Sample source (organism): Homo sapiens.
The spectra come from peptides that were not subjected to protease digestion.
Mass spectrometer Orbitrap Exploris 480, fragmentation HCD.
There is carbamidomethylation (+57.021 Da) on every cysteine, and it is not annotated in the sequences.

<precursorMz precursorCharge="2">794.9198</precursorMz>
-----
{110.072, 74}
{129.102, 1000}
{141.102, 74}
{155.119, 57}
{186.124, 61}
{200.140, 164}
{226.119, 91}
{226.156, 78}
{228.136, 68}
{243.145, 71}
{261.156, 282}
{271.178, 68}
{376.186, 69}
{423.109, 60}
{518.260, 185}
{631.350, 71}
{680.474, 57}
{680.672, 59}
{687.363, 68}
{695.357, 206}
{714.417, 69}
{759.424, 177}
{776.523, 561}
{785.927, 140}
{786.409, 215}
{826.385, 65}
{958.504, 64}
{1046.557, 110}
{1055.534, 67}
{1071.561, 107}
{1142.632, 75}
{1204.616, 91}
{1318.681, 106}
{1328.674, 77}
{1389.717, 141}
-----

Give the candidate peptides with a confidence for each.
AKANGTTADKIAADNK
P(correct): 0.99

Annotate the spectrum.
y1-H2O = 129.10; b2 = 200.14; y2-H2O = 243.15; y2 = 261.16; b3 = 271.18; y3 = 376.19; y5 = 518.26; y6 = 631.35; y14^2 = 695.36; y7 = 759.42; prec-H2O^2 = 785.93; prec-NH3^2 = 786.41; b10 = 958.50; y10 = 1046.56; b11 = 1071.56; b12 = 1142.63; y12 = 1204.62; y13 = 1318.68; b14 = 1328.67; y14 = 1389.72

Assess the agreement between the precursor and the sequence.
With a calculated m/z of 794.9181, the error comes to +2.1 ppm.

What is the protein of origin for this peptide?
Immunoglobulin G-binding protein A (spa, P38507, Staphylococcus aureus), residues 427 to 442.

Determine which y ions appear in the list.
y2, y3, y5, y6, y7, y10, y12, y13 and y14.